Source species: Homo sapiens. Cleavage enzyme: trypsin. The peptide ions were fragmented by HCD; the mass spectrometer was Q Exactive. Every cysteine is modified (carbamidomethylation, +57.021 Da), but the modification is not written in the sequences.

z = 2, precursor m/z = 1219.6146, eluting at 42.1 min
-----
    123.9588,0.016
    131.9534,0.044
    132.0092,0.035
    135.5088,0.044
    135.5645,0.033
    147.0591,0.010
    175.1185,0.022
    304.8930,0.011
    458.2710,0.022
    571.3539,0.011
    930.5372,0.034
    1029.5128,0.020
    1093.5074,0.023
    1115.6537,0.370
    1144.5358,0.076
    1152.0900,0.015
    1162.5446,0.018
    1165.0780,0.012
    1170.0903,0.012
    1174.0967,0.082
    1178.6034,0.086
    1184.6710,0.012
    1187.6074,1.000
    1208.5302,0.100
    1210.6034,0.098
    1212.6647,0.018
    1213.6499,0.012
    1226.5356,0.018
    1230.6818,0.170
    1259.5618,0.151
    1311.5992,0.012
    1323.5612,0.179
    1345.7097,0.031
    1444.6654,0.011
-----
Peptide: M[Oxidation]NLGVGAYRDDN[Deamidated]GKPYVLPSVR (prob. 0.90)
Mods: oxidation on M1 and deamidation on N12
Molecular formula: C106H168N30O34S
Calculated mass: 2437.2060 Da
Bond coverage: 7 of 21
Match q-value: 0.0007
Protein: Aspartate aminotransferase, mitochondrial (GOT2, P00505)
Protein positions: 60-81
Protein's organism: Homo sapiens
Measured neutral mass: 2437.215 Da
Annotation: y1 175.1185; y4 458.2710; y5 571.3539; y8 930.5372; b10-CH4SO 1029.5128; b10 1093.5074; y10 1115.6537; b11-CH4SO 1144.5358; precursor-CH4SO++ 1187.6074; b11 1208.5302; precursor-H2O++ 1210.6034; y11-H2O 1212.6647; y11-NH3 1213.6499; y11 1230.6818; b12-CH4SO 1259.5618; b12 1323.5612; y12 1345.7097